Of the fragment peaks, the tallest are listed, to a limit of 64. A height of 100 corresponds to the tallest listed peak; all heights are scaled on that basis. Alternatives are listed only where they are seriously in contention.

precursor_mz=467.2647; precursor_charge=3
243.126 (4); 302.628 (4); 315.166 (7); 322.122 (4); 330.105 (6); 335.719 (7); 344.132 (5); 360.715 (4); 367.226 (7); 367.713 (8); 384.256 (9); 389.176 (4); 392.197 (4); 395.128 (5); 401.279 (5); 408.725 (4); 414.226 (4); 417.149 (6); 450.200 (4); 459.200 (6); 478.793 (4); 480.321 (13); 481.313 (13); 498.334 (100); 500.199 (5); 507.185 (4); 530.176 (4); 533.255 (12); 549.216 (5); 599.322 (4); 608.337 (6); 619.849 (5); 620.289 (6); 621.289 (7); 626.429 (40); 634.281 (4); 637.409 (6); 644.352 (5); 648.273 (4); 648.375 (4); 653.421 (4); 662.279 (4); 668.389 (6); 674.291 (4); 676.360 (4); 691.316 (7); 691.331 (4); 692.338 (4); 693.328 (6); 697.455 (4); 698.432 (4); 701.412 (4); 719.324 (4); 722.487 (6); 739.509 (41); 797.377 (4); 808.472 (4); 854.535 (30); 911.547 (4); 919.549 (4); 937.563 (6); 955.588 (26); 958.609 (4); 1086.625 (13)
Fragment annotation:
401.279  y3+
498.334  y4+
626.429  y5+
739.509  y6+
854.535  y7+
955.588  y8+
1086.625  y9+
608.337  y10++
384.256  y3-NH3+
480.321  y4-H2O+
481.313  y4-NH3+
722.487  y6-NH3+
937.563  y8-H2O+
599.322  y10-H2O++
Proposed peptide: IAEMTDIKPILR - near certain, 99%
PTMs: none
Formula: C62H110N16O18S
Error: -13.0 ppm
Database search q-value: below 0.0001
Order taken from the database: I1-A2, I10-R12

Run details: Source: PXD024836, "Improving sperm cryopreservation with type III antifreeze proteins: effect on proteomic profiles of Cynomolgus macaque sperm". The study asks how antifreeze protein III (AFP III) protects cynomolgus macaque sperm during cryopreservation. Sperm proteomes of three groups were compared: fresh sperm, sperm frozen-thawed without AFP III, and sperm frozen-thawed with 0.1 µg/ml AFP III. The protease used was trypsin. What were the spectra measured on? timsTOF Pro.